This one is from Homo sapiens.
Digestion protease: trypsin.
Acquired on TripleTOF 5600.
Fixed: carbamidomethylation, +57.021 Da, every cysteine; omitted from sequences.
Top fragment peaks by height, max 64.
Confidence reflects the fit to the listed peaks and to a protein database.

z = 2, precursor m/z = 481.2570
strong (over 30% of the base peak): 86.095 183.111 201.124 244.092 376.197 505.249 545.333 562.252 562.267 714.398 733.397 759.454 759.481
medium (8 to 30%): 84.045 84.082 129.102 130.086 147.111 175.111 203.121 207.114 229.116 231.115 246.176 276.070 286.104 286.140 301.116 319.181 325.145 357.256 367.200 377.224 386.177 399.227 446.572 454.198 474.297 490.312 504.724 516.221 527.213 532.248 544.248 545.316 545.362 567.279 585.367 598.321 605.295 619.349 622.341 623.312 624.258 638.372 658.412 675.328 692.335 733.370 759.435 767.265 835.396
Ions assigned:
147.111  y1
246.176  y2
377.224  y3
490.312  y4
619.349  y5
733.397  y6
367.200  y6^2
229.116  b2
129.102  y1-18
130.086  y1-17
325.145  b3-18
454.198  b4-18
567.279  b5-18
201.124  a2
84.045  imm. E-18
84.082  imm. K-17
86.095  imm. L/I
Candidates, best first:
* EVNEIMVK | confident, 99%
Mods: none; Elemental formula: C41H72N10O14S; Precursor error: +4.6 ppm; Matched intensity: 28%; Organism: Homo sapiens; Measured neutral mass: 960.499 Da